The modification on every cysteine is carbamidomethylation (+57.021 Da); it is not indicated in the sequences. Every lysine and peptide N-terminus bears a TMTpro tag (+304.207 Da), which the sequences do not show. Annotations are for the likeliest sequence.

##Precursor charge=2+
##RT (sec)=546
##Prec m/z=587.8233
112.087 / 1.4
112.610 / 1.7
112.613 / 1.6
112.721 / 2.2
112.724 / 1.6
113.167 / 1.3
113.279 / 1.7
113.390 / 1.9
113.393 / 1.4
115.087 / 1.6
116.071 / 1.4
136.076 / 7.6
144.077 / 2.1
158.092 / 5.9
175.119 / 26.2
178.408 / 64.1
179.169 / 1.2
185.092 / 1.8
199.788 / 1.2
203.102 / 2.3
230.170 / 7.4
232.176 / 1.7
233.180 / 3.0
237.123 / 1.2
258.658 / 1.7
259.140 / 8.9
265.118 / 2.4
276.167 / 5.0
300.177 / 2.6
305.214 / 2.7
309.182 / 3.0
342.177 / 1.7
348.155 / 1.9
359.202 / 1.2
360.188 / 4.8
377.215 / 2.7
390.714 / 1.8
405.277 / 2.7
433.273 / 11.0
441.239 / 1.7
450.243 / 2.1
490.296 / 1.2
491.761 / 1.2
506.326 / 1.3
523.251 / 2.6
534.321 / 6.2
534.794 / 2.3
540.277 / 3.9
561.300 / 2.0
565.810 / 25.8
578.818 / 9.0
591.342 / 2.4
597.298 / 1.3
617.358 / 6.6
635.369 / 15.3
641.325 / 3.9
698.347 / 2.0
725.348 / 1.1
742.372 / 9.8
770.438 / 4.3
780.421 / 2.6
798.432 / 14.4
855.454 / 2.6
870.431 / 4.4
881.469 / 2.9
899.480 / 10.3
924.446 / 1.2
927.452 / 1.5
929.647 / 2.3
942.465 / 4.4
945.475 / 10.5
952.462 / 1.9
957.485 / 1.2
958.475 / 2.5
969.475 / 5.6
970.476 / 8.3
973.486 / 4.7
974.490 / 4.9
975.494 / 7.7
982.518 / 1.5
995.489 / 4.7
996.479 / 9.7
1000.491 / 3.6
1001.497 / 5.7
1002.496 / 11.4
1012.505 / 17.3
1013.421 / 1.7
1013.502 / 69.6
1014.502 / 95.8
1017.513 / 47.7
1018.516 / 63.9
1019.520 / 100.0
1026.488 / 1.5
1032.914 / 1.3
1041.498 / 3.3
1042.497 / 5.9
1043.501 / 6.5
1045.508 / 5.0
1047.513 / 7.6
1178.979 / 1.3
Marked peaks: 175.119 is y1 +R, 276.167 is y2 +T, 377.215 is y3 +T, 540.277 is y4 +Y, 641.325 is y5 +T, 742.372 is y6 +T, 433.273 is b1 +Q, 534.321 is b2 +T, 635.369 is b3 +T, 798.432 is b4 +Y, 899.480 is b5 +T, 158.092 is y1-NH3, 259.140 is y2-NH3, 359.202 is y3-H2O, 360.188 is y3-NH3, 523.251 is y4-NH3, 725.348 is y6-NH3, 617.358 is b3-H2O, 780.421 is b4-H2O, 881.469 is b5-H2O, 982.518 is b6-H2O, 405.277 is a1, 506.326 is a2, 770.438 is a4, 578.818 is precursor-H2O^2, 112.087 is Imm-R-NH3, 136.076 is Imm-Y, 305.214 is tag ion
Call: QTTYTTR
Estimated probability: 99%
Formula: C44[13C]7H84N12[15N]2O17
Monoisotopic mass: 1173.6314 Da
Mass error: +0.5 ppm
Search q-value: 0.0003
From protein: Cation-independent mannose-6-phosphate receptor (IGF2R, P11717)
Protein's organism: Homo sapiens
Precursor neutral mass: 1173.632 Da

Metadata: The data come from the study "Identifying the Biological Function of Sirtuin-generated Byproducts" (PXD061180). Biological source: Homo sapiens. The sample: strain: HCT116; material: cell lysate; extract: soluble fraction after 48-58 °C heat gradient; multiplexed treatments: water control, O-acetyl-ADP-ribose, ADP-ribose, nicotinamide, NAD, AMP (1 mM each). Digestion of the proteins employed trypsin. The instrument was Orbitrap Fusion Lumos, and the fragmentation method was HCD.